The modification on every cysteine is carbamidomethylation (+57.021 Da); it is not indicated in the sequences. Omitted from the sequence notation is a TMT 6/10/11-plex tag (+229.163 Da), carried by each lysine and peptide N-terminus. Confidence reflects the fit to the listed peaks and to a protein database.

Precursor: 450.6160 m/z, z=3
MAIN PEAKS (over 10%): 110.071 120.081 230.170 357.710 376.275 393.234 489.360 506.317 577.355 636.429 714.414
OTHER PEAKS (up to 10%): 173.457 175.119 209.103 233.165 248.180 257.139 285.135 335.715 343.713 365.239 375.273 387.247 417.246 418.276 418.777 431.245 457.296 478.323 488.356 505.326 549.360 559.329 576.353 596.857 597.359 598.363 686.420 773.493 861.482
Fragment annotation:
376.275: y1 +K
489.360: y2 +L
636.429: y3 +F
773.493: y4 +H
387.247: y4²⁺
393.234: b1 +Y
506.317: b2 +L
577.355: b3 +A
714.414: b4 +H
357.710: b4²⁺
861.482: b5 +F
431.245: b5²⁺
365.239: a1
478.323: a2
549.360: a3
686.420: a4
209.103: int. AH
257.139: int. HF-CO
285.135: int. HF
110.071: H immonium
120.081: F immonium
230.170: cleaved tag
Ranked matches:
1. YLAHFLK (very high)
Precursor error: -0.8 ppm
Backbone bonds with an ion: 6 of 6
From protein: Dynein axonemal heavy chain 17 (DNAH17, Q9UFH2)
Protein's organism: Homo sapiens
Observed mass: 1348.826 Da

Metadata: This sample is of Homo sapiens origin. Sample conditions: material: sperm from semen; clinical group: normal. The protease used was trypsin. Acquisition details: instrument Orbitrap Fusion, fragmentation HCD.